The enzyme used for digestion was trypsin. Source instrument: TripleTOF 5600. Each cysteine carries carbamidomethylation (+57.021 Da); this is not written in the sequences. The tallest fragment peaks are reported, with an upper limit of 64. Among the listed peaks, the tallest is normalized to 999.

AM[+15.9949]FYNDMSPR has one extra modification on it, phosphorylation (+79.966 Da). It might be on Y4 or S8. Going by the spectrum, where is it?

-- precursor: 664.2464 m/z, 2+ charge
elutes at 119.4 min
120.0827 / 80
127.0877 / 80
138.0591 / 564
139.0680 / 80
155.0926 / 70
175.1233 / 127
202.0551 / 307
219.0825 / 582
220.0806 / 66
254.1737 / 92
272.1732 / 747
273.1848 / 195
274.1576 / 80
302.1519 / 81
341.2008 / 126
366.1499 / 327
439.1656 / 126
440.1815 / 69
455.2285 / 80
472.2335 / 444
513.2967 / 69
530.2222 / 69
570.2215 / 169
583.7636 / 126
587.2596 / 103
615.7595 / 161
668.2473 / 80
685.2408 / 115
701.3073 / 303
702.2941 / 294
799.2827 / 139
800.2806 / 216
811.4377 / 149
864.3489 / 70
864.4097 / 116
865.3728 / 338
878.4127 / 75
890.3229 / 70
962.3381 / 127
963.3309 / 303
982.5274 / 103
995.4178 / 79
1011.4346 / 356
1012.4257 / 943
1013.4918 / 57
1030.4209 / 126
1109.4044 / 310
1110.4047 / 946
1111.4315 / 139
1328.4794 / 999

The signal assigned to y(3) at 439.1656, y(4) at 570.2215 and y(6) at 799.2827 is compatible with S8 and not with Y4. The position is S8, as in AM[+15.9949]FYNDMS[+79.9663]PR.

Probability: 99%
Fragment ions: [(120.08, "imm(F)"), (219.08, "b(2)"), (272.17, "y(2)"), (302.15, "b(3)-CH4SO"), (366.15, "b(3)"), (439.17, "y(3)"), (472.23, "y(4)-H3PO4"), (570.22, "y(4)"), (587.26, "y(5)-H3PO4"), (685.24, "y(5)"), (701.31, "y(6)-H3PO4"), (799.28, "y(6)"), (962.34, "y(7)"), (1011.43, "y(8)-H3PO4"), (1109.40, "y(8)")]